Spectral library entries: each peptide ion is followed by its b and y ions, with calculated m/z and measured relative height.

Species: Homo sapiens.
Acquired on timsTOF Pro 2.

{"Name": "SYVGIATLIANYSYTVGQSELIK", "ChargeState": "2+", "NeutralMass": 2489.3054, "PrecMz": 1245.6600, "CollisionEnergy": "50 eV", "peakList": [[589.356, 999, "y5"], [251.103, 910, "b2"], [805.445, 788, "b8"], [989.567, 747, "b10"], [692.361, 658, "b7"], [1137.615, 544, "y10"], [1224.647, 512, "y11"], [873.504, 503, "y8"], [717.414, 487, "y6"], [1685.875, 439, "y15"], [774.436, 430, "y7"], [407.193, 422, "b4"], [520.277, 382, "b5"], [591.314, 374, "b6"], [974.552, 284, "y9"], [918.529, 252, "b9"], [1266.673, 235, "b12"]]}

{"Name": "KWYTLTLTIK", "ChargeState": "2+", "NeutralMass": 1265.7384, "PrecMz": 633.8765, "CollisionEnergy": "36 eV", "peakList": [[575.376, 999, "y5"], [952.571, 738, "y8"], [1138.651, 397, "y9"], [789.508, 394, "y7"], [579.293, 347, "b4"], [260.197, 300, "y2"], [474.329, 276, "y4"], [478.245, 276, "b3"], [1120.640, 259, "b9"], [793.424, 232, "b6"], [906.508, 212, "b7"], [692.377, 191, "b5"], [1007.556, 191, "b8"], [361.245, 182, "y3"], [315.182, 173, "b2"], [688.460, 156, "y6"]]}

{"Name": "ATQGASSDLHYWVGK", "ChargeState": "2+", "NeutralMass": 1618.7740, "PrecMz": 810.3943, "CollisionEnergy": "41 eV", "peakList": [[429.209, 999, "b5"], [902.488, 743, "y7"], [789.404, 658, "y6"], [358.172, 628, "b4"], [516.241, 397, "b6"], [303.203, 380, "y3"], [1262.616, 329, "y11"], [652.345, 290, "y5"], [1191.579, 265, "y10"], [489.282, 248, "y4"], [1319.638, 230, "y12"], [1317.586, 218, "b12"], [831.384, 213, "b9"], [968.443, 213, "b10"], [1131.506, 188, "b11"], [718.300, 184, "b8"], [1017.515, 162, "y8"], [1104.547, 162, "y9"], [1416.654, 149, "b13"]]}